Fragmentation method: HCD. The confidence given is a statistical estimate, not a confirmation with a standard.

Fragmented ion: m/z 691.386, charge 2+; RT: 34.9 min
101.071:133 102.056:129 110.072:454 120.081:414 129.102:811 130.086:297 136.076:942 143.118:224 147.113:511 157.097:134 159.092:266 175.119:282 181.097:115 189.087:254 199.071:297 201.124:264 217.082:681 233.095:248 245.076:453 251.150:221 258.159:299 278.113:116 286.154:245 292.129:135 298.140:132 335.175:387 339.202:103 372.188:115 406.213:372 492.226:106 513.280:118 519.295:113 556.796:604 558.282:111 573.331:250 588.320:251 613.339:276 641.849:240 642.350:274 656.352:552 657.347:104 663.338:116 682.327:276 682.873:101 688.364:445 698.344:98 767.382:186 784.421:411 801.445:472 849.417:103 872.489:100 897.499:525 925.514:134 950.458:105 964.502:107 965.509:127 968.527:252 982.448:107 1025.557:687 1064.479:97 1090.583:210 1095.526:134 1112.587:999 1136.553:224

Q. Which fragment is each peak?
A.
ion	m/z
y1	147.113
y3	335.175
y4	406.213
y5	519.295
y6	656.352
y7	784.421
y8	897.499
y9	968.527
y10	1025.557
y10^2	513.280
y11	1112.587
y11^2	556.796
y12^2	613.339
y13^2	641.849
b2	157.097
y1-NH3	130.086
y7-NH3	767.382
b4-H2O	339.202
a2	129.102
prec-NH3^2	682.873
internal-IS	201.124
internal-HL	251.150
immonium Q	101.071
immonium H	110.072
y13^2+i	642.350

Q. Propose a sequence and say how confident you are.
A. VGISGAIQHLAGMK (very high)

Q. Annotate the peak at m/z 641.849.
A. m/z 641.849, ion y13^2, the last 13 residues (GISGAIQHLAGMK), charge 2+.